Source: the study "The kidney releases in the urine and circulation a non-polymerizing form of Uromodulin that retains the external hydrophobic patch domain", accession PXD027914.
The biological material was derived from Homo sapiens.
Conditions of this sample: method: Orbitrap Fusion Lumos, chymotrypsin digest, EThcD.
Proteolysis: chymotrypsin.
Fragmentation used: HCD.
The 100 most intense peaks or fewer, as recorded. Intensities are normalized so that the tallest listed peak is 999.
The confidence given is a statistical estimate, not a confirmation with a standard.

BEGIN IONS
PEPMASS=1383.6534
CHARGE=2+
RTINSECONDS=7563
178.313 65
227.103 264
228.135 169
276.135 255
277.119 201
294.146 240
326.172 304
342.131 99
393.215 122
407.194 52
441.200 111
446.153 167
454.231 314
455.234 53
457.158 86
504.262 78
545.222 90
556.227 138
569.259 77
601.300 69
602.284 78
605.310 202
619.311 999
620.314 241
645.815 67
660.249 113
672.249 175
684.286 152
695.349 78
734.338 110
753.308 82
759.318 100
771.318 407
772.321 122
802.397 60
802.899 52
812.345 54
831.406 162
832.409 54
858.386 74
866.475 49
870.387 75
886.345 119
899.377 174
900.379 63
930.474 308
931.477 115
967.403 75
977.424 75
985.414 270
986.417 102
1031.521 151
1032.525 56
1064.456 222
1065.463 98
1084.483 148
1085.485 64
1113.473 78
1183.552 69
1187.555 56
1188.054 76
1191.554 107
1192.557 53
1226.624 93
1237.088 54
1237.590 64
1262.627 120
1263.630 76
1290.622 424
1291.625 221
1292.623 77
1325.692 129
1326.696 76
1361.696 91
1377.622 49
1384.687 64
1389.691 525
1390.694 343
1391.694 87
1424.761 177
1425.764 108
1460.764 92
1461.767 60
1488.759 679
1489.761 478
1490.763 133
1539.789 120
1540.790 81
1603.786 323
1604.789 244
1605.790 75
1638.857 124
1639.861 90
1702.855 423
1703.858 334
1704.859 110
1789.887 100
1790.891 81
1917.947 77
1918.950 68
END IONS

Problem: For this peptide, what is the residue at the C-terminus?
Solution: Phenylalanine, written F.

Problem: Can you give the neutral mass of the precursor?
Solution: The expression (m/z − 1.00728) × 2 evaluates to 2765.292 Da.

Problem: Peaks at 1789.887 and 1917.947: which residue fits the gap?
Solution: They sit 128.060 apart, and that matches glutamine (Q) (residue mass 128.059).

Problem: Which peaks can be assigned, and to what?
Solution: 227.10: int. PE, 228.14: int. VQ, 276.14: y2-H2O, 277.12: y2-NH3, 294.15: y2, 326.17: int. PEV, 342.13: int. DPE, 393.22: y3, 441.20: int. DPEV, 446.15: int. SQDD, 454.23: int. PEVQ, 455.23: int. PEVQ M+1, 457.16: int. DDPE, 504.26: b4, 601.30: y5-H2O, 602.28: y5-NH3, 605.31: b5, 619.31: y5, 620.31: y5 M+1, 695.35: b12^2, 734.34: y6, 802.40: b14^2, 802.90: b14^2 M+1, 831.41: b7, 832.41: b7 M+1, 866.48: b8-CH4SO, 930.47: b8, 931.48: b8 M+1, 977.42: y8, 1031.52: b9, 1032.53: b9 M+1, 1064.46: y9, 1065.46: y9 M+1, 1187.56: b21^2, 1188.05: b21^2 M+1, 1191.55: b10, 1192.56: b10 M+1, 1226.62: b11-CH4SO, 1237.09: b22^2, 1237.59: b22^2 M+1, 1262.63: a11, 1263.63: a11 M+1, 1290.62: b11, 1291.63: b11 M+1, 1292.62: b11 M+2, 1325.69: b12-CH4SO, 1326.70: b12-CH4SO M+1, 1361.70: a12, 1377.62: y12, 1389.69: b12, 1390.69: b12 M+1, 1391.69: b12 M+2, 1424.76: b13-CH4SO, 1425.76: b13-CH4SO M+1, 1460.76: a13, 1461.77: a13 M+1, 1488.76: b13, 1489.76: b13 M+1, 1490.76: b13 M+2, 1539.79: b14-CH4SO, 1540.79: b14-CH4SO M+1, 1603.79: b14, 1604.79: b14 M+1, 1605.79: b14 M+2, 1638.86: b15-CH4SO, 1639.86: b15-CH4SO M+1, 1702.86: b15, 1703.86: b15 M+1, 1704.86: b15 M+2, 1789.89: b16, 1790.89: b16 M+1, 1917.95: b17, 1918.95: b17 M+1

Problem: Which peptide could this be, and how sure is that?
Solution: M[+15.9949]ISRTPEVTC[+57.0215]VVVDVSQDDPEVQF
Confidence in the match: secure
Not ruled out: none in contention

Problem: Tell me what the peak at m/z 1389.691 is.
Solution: The identity of the m/z 1389.691 peak is b12: the first 12 residues (MISRTPEVTCVV), charge 1+.

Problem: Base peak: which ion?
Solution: m/z: 619.311 | Ion: y5 | Description: the last 5 residues (PEVQF), charge 1+

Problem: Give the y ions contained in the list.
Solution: y2, y3, y5, y6, y8, y9 and y12.